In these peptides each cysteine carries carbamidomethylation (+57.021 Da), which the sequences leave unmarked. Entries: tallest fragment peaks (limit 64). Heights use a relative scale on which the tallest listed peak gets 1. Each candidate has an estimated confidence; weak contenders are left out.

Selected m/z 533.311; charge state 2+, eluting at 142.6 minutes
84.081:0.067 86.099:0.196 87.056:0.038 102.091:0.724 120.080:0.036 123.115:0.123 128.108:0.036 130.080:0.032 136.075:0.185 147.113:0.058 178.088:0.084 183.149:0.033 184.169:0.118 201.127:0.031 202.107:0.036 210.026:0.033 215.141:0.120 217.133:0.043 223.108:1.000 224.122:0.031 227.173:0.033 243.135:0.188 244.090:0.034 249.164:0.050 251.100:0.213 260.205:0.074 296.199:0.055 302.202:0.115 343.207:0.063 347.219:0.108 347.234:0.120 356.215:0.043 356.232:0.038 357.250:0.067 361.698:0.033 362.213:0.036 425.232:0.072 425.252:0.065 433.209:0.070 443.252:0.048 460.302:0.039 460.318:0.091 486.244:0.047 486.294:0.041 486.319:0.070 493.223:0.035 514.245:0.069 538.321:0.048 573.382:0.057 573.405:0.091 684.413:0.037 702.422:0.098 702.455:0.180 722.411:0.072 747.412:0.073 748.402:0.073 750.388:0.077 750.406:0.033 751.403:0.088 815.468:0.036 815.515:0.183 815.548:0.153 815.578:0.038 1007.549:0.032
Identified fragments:
147.11	y1+
260.21	y2+
347.23	y3+
460.32	y4+
573.41	y5+
702.46	y6+
815.52	y7+
251.10	b2+
493.22	b4+
684.41	y6-H2O+
343.21	y6-NH3++
223.11	a2+
201.13	internal LS
215.14	internal IE-CO
243.14	internal IE
443.25	internal EILS
84.08	K-NH3 immonium
86.10	L/I immonium
136.08	Y immonium
Call: SYIEILSLK
Estimated confidence: fairly confident, 90%
Modifications: none
Formula: C50H84N10O15
Monoisotopic mass: 1064.6118 Da
Explained intensity: 47%
Backbone bonds with an ion: 7 of 8
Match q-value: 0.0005

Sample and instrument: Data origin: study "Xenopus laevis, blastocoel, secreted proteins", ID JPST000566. The sample was sourced from Xenopus laevis. Protease: trypsin.